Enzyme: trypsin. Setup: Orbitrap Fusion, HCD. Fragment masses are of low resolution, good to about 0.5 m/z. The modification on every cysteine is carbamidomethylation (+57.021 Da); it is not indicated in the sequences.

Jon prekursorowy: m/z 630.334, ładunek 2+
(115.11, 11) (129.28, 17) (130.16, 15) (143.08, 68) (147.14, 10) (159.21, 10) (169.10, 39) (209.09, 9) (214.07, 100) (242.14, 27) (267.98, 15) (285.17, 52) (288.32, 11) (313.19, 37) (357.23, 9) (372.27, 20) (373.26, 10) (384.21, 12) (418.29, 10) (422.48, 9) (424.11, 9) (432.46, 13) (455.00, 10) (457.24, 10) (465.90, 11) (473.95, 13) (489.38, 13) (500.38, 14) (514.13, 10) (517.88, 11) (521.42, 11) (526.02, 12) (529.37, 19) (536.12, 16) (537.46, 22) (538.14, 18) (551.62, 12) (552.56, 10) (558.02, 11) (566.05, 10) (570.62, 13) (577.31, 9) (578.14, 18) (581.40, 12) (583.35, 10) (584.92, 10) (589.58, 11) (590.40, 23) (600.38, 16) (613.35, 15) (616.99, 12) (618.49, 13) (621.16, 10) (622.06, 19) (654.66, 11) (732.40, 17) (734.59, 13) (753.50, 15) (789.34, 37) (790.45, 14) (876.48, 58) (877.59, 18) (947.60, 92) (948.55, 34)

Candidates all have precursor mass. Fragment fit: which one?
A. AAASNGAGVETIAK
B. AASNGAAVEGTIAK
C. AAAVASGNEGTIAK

C.

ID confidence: almost certain
Fragment assignments: 147.14 = y1, 489.38 = y5, 618.49 = y6, 732.40 = y7, 789.34 = y8, 876.48 = y9, 947.60 = y10, 143.08 = b2, 214.07 = b3, 313.19 = b4, 384.21 = b5, 600.38 = y6-H2O, 115.11 = a2, 285.17 = a4, 790.45 = y8 isotope, 877.59 = y9 isotope, 948.55 = y10 isotope